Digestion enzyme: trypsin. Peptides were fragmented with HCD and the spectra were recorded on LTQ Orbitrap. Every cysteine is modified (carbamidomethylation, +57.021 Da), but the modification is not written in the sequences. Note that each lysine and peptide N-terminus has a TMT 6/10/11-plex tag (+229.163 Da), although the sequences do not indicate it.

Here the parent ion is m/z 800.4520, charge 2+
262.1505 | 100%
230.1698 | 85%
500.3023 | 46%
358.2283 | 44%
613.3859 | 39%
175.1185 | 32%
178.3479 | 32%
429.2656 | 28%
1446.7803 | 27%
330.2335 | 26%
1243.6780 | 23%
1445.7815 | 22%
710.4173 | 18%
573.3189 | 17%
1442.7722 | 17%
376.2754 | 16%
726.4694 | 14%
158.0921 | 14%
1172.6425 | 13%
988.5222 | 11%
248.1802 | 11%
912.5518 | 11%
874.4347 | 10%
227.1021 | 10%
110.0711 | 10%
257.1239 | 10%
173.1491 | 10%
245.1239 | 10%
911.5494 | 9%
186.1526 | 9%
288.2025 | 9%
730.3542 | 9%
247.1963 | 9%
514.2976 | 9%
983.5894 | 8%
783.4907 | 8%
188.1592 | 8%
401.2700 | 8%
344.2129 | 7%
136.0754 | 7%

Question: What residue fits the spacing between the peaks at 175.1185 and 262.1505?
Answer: The gap equals 87.0320 and corresponds to serine (S), which has a residue mass of 87.0320.

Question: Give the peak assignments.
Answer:
175.1185: y1 +R
262.1505: y2 +S
874.4347: y8
358.2283: b1 +Q
429.2656: b2 +A
500.3023: b3 +A
613.3859: b4 +L
726.4694: b5 +L
783.4907: b6 +G
911.5494: b7 +Q
158.0921: y1-NH3
245.1239: y2-NH3
330.2335: a1
401.2700: a2
257.1239: int GQA
230.1698: whole tag
912.5518: b7 iso1

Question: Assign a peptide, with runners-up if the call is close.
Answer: QAALLGQALQDSR (99%)

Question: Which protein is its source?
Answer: Thioredoxin reductase 1, cytoplasmic (TXNRD1, Q16881, Homo sapiens), residues 222 to 234.

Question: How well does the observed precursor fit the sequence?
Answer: Referenced to the computed m/z of 800.4544, the error is -3.0 ppm.

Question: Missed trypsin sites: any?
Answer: Missed cleavages: none.

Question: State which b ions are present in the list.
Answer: b1, b2, b3, b4, b5, b6 and b7.